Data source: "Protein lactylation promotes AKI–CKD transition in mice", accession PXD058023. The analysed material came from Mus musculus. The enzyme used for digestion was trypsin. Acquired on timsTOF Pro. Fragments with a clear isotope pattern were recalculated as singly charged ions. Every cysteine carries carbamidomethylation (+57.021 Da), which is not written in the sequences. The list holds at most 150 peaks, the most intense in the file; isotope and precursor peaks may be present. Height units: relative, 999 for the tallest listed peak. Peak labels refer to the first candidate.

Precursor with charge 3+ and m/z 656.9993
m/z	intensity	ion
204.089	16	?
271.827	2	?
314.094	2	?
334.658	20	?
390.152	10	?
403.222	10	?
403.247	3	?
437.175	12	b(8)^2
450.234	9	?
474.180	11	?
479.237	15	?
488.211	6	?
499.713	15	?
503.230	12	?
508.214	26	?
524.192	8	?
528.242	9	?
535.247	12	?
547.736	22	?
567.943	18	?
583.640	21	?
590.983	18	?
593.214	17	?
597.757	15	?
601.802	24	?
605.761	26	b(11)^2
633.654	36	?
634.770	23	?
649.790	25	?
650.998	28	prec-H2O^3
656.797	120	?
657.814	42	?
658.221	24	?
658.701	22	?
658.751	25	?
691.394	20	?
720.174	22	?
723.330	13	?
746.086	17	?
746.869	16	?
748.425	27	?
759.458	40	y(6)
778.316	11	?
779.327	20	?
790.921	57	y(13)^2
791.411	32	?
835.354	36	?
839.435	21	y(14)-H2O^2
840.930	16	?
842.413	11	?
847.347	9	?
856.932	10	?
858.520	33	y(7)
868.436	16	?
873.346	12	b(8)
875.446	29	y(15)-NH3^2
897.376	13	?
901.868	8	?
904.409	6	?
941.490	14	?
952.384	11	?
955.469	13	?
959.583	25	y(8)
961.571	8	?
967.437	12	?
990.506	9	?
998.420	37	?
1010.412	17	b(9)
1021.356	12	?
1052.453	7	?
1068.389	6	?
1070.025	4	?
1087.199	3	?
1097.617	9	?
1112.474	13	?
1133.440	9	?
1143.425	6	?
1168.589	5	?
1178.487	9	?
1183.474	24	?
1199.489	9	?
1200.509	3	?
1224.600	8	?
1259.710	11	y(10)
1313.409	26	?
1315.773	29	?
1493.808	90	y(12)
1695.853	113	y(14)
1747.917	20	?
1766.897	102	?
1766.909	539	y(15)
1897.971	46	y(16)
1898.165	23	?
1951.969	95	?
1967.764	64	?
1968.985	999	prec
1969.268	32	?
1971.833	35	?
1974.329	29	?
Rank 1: AMADSPHYHTVLTK(+86.04)SPK
Confidence: leaning, 70%
Other contenders: AMADSPHYHTVLTKSPK(+86.04), doubtful, 20%
These differ only in where the modification sits.
Protein: Cystathionine beta-synthase (Cbs, Q91WT9); Species: Mus musculus; Measured neutral mass: 1967.976 Da